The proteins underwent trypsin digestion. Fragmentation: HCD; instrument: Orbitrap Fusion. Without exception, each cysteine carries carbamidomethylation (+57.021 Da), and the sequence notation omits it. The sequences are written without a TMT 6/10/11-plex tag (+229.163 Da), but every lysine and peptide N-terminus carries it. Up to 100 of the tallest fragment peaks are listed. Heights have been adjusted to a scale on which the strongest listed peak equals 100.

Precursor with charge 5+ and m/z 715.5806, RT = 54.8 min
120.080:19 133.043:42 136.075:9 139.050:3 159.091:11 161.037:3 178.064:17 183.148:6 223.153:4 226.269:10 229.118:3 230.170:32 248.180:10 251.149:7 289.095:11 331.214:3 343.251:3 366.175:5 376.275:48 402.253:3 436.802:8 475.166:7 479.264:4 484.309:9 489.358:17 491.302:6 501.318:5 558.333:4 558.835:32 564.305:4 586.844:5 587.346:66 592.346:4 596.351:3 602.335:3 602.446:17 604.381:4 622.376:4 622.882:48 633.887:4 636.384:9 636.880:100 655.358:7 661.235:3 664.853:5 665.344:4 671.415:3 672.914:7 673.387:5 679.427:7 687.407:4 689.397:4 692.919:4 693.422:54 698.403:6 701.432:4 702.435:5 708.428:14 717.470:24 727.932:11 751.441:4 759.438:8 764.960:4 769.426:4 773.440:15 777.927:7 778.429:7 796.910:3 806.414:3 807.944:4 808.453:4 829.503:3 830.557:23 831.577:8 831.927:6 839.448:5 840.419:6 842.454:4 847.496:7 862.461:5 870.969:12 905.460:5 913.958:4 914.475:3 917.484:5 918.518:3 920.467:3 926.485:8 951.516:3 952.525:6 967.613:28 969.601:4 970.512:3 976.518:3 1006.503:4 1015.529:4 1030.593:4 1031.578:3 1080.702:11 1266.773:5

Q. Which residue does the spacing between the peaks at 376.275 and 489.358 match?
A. The residue matching the gap of 113.083 is leucine or isoleucine (L/I), residue mass 113.084.

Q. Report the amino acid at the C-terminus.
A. Lysine, symbol K.

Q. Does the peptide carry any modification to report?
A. None.

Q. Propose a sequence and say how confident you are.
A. TALKEDGVLCCQGECQWLHLDLIK
Probability: 99%

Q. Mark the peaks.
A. y1 +K = 376.28 | y2 +I = 489.36 | y3 +L = 602.45 | y4 +D = 717.47 | y5 +L = 830.56 | y6 +H = 967.61 | y6^2+ = 484.31 | y7 +L = 1080.70 | y8 +W = 1266.77 | y8^2+ = 633.89 | y10^2+ +CQ = 777.93 | y11^2+ +E = 842.45 | y12^2+ +G = 870.97 | b1 +T = 331.21 | b2 +A = 402.25 | b4^2+ +LK = 436.80 | b5^2+ +E = 501.32 | b6^2+ +D = 558.84 | b7^2+ +G = 587.35 | b8^2+ +V = 636.88 | b9^2+ +L = 693.42 | b10^2+ +C = 773.44 | b12^2+ +CQ = 917.48 | y9-NH3^2+ = 689.40 | y10-NH3^2+ = 769.43 | y12-NH3^2+ = 862.46 | y13-NH3^2+ = 926.49 | y14-NH3^2+ = 1006.50 | int. LH-CO = 223.15 | int. LD = 229.12 | int. LH = 251.15 | int. CQ = 289.10 | int. HLD = 366.18 | int. KED = 602.34 | Imm-C(cam) = 133.04 | Imm-W = 159.09 | cleaved tag = 230.17 | y10^2+ isotope = 778.43

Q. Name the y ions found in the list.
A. y1, y2, y3, y4, y5, y6, y7, y8, y10, y11 and y12.

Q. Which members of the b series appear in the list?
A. b1, b2, b4, b5, b6, b7, b8, b9, b10 and b12.

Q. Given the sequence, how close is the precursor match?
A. Since the calculated m/z is 715.5825, the error works out to -2.7 ppm.